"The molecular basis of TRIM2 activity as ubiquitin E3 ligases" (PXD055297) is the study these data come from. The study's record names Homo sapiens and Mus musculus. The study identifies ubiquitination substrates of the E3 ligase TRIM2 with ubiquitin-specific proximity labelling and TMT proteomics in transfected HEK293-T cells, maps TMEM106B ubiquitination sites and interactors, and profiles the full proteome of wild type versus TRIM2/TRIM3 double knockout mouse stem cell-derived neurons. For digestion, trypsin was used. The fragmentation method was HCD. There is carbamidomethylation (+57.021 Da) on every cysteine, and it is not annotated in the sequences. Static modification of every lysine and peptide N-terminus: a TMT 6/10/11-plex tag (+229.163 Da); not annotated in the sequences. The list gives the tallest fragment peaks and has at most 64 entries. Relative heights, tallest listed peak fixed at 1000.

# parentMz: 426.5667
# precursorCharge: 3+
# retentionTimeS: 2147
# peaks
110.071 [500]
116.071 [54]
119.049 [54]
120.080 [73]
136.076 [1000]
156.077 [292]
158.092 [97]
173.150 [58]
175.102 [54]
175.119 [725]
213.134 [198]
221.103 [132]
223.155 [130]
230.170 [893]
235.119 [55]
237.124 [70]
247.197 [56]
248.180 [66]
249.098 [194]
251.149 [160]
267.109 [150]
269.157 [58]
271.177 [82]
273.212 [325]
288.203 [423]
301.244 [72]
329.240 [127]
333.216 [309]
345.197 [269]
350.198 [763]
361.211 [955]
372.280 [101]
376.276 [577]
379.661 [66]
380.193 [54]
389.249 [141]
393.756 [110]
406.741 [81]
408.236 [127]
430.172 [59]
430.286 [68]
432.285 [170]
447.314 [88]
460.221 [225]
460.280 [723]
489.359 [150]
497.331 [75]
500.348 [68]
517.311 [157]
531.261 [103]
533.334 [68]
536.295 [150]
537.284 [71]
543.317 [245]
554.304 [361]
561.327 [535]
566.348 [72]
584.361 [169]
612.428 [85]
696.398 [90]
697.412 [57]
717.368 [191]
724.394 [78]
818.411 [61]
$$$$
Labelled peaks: y1 at 175.119 | y2 at 288.203 | y3(2+) at 213.134 | y4 at 554.304 | y5 at 717.368 | y6 at 818.411 | b1 at 361.211 | b2 at 460.280 | b3 at 561.327 | b4 at 724.394 | y1-NH3 at 158.092 | y2-NH3 at 271.177 | y3-NH3 at 408.236 | y4-H2O at 536.295 | y4-NH3 at 537.284 | b3-H2O at 543.317 | a1 at 333.216 | a2 at 432.285 | a3 at 533.334 | a4 at 696.398 | int HL-CO at 223.155 | int EH-H2O at 249.098 | int HL at 251.149 | int EH at 267.109 | int EHL at 380.193 | int YEH at 430.172 | imm H at 110.071 | imm Y at 136.076 | tag ion at 230.170
Candidate sequences: {"MVTYEHLR": "99%"}
Mods: only the fixed ones
Molecular formula: C54[13C]4H93N14[15N]O15S
Precursor mass error: -1.4 ppm
Share of listed intensity explained: 64%
Bond coverage: 7 of 7
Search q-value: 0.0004
Residues whose order the peaks leave open: none